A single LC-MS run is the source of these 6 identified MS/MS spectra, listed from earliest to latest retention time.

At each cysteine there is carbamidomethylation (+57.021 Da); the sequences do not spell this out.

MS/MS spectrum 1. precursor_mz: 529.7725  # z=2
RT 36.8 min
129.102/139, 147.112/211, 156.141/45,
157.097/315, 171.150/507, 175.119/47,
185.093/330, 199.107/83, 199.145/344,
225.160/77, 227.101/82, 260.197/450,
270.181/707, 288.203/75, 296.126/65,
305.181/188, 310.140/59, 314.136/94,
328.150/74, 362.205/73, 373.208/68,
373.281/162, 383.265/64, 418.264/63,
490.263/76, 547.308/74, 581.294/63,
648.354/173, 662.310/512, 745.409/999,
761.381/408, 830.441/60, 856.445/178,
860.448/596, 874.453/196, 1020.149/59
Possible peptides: {"SPEPTEISAK": "99%"}
Formula: C45H75N11O18
Monoisotopic mass: 1057.5292 Da
Intensity explained: 42%
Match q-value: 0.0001
Taxon: Homo sapiens
Stretches of unproven order: S1-P2, S8-A9
Fragment matches:
ion	m/z
y(7)+	745.409
b(2)+	185.093
a(2)+	157.097
y(1)+	147.112
y(8)+	874.453
y(3)+	305.181
y(8)-H2O+	856.445
y(6)+	648.354
y(1)-H2O+	129.102
b(3)+	314.136
internal EPT	328.150
y(5)+	547.308
y(7)++	373.208
b(3)-H2O+	296.126
y(4)+	418.264
internal EPT-H2O	310.140

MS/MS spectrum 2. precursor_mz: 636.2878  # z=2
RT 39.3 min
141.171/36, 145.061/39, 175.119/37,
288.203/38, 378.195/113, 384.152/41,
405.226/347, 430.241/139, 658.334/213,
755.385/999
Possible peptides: {"SGAGEDPPMPASR": "90%"}
Formula: C51H82N16O20S
Monoisotopic mass: 1270.5612 Da
Intensity explained: 79%
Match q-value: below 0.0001
Taxon: Homo sapiens
Stretches of unproven order: S1-G2, A3-D6, P8-M9, P10-S12
Fragment matches:
ion	m/z
y(7)+	755.385
y(6)+	658.334
y(4)+	430.241
y(7)++	378.195
b(5)-H2O+	384.152
b(2)+	145.061
y(1)+	175.119

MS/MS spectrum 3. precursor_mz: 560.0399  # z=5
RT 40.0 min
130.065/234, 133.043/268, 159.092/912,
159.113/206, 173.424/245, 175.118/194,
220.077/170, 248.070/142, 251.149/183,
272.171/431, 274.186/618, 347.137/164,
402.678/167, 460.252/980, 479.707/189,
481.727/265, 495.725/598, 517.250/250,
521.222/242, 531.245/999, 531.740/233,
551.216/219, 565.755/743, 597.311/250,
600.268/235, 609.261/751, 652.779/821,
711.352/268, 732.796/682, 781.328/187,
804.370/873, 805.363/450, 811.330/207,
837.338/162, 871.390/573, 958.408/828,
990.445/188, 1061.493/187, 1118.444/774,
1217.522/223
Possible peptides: {"IHEHGTEWASSPCSVCSCNHGEVR": "99%"}
Formula: C113H170N38O40S3
Monoisotopic mass: 2795.1599 Da
Intensity explained: 85%
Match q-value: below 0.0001
Taxon: Homo sapiens
Stretches of unproven order: I1-H2, E3-H4, G5-E7, G21-E22
Fragment matches:
ion	m/z
b(9)++	531.245
y(4)+	460.252
immonium W	159.092
b(7)+	804.370
y(8)+	958.408
y(11)++	652.779
y(9)+	1118.444
y(10)++	609.261
b(10)-H2O++	565.755
y(12)++	732.796
y(2)+	274.186
b(8)++	495.725
y(7)+	871.390
y(6)+	711.352
immonium C(cam)	133.043
y(5)+	597.311
b(4)+	517.250
y(13)+++	521.222
y(10)-H2O++	600.268
y(10)+	1217.522
y(9)-NH3++	551.216
y(1)+	175.118
y(8)++	479.707
b(8)+	990.445
y(13)++	781.328
b(9)+	1061.493
b(2)+	251.149
internal CS-CO	220.077
b(7)++	402.678
internal CSV	347.137
internal CS	248.070

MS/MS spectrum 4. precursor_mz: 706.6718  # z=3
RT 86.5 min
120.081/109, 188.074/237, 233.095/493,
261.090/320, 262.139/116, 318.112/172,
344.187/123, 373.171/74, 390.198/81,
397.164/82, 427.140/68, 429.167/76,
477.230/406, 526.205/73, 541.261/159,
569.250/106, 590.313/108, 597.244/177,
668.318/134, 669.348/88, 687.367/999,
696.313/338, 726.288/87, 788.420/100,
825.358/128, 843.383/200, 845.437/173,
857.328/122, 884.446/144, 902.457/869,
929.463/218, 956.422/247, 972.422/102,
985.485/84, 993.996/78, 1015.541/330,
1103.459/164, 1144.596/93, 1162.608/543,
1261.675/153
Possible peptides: {"MEGLECHVFIGGTPLSQDK": "99%"}
Formula: C91H144N24O30S2
Monoisotopic mass: 2116.9922 Da
Intensity explained: 76%
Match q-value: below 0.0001
Taxon: Homo sapiens
Stretches of unproven order: M1-E2, L4-H7, D18-K19
Fragment matches:
ion	m/z
y(6)+	687.367
y(9)+	902.457
y(11)+	1162.608
a(2)+	233.095
y(4)+	477.230
y(10)+	1015.541
b(2)+	261.090
y(17)++	929.463
y(8)+	845.437
b(3)+	318.112
b(9)+	1103.459
internal PLSQD	541.261
y(12)+	1261.675
y(9)-H2O+	884.446
y(6)++	344.187
b(7)+	857.328
y(2)+	262.139
immonium F	120.081
y(5)+	590.313
y(7)+	788.420
y(11)-H2O+	1144.596
internal CHV	397.164
y(3)+	390.198
b(7)++	429.167
y(3)-NH3+	373.171
internal ECHV	526.205
internal ECH	427.140

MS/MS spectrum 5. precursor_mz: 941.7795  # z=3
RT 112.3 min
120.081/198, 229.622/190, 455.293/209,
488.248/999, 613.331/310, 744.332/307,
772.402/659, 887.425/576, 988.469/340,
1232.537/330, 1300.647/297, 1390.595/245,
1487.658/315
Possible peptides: {"LLDLSDSTSVASFPSADETDGNLPESR": "90%"}
Formula: C118H187N31O49
Monoisotopic mass: 2822.3094 Da
Intensity explained: 84%
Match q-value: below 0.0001
Taxon: Homo sapiens
Stretches of unproven order: L1-L4, S5-F13, S15-A16, D17-E18, G21-L23, P24-R27
Fragment matches:
ion	m/z
y(4)+	488.248
y(7)+	772.402
y(8)+	887.425
y(9)+	988.469
y(11)+	1232.537
y(14)+	1487.658
y(14)++	744.332
y(13)+	1390.595
b(4)+	455.293
immonium F	120.081

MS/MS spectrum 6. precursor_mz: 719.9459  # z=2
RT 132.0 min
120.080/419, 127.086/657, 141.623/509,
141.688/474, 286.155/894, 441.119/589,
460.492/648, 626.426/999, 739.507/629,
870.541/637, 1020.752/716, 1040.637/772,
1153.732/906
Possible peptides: {"VWLGIMLPVLGIK": "90%"}
Formula: C71H119N15O14S
Monoisotopic mass: 1437.8782 Da
Intensity explained: 55%
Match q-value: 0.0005
Taxon: Homo sapiens
Stretches of unproven order: V1-W2, G4-I5, P8-K13
Fragment matches:
ion	m/z
y(6)+	626.426
y(11)+	1153.732
b(2)+	286.155
y(10)+	1040.637
y(8)+	870.541
y(7)+	739.507

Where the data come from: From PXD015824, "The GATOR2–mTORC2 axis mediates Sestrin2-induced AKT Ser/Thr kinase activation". The biological source of the sample is Homo sapiens. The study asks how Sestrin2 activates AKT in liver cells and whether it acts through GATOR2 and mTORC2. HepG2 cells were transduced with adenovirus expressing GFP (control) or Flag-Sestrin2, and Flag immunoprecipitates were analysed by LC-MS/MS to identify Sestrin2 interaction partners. Experimental condition: strain: HepG2; material: cell lysate; extract: anti-Flag pull-down; time: 24 h after adenovirus. Digestion was done with trypsin. The instrument was Orbitrap Fusion, and the fragmentation method was HCD.